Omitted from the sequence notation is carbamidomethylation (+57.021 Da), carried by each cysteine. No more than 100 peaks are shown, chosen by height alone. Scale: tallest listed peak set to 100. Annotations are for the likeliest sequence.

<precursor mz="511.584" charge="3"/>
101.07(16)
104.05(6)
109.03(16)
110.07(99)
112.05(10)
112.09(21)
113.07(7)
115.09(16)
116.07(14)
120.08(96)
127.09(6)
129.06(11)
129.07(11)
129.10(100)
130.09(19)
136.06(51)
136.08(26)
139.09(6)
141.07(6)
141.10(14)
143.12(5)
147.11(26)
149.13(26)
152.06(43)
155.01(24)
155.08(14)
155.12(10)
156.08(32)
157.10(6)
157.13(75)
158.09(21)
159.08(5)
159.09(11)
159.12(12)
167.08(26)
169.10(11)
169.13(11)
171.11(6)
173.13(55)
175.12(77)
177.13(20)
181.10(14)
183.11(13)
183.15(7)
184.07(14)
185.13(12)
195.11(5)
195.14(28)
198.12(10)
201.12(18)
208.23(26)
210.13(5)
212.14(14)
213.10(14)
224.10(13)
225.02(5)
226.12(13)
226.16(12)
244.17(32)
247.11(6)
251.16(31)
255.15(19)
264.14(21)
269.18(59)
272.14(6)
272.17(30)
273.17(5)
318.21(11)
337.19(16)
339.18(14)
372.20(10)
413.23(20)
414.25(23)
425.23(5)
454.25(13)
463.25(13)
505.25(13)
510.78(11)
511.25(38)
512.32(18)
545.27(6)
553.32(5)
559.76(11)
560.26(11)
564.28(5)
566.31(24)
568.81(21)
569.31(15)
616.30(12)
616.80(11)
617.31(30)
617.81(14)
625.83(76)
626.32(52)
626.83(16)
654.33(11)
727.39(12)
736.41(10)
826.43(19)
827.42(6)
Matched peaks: y1 175.12; y2 272.17; y11 2+ 617.81; y6-H3PO4 566.31; y12-H3PO4 2+ 625.83; b2-H2O 167.08; b4-NH3 339.18; a5 425.23; a2 or y1-H2O 157.13; imm. Y 136.06
Matches:
- AINGPRPYPGS[Phospho]APR 99%
Modifications: phosphorylation on S11
Elemental formula: C64H102N21O21P
Bonds covered: 3 of 13
Precursor neutral mass: 1531.730 Da

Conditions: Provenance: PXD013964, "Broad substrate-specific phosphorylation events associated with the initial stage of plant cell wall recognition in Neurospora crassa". The sample was sourced from Neurospora crassa. Conditions of this sample: strain: FGSC 2489; genotype: wild type; medium: Vogel's salts, pre-grown on 2% sucrose; treatment: cellobiose; dose: 0.5%; time: 2 minute; extract: IMAC phosphopeptide enrichment. The experiment used Q Exactive as its mass spectrometer. Expect fragment mass errors of up to 0.5 m/z.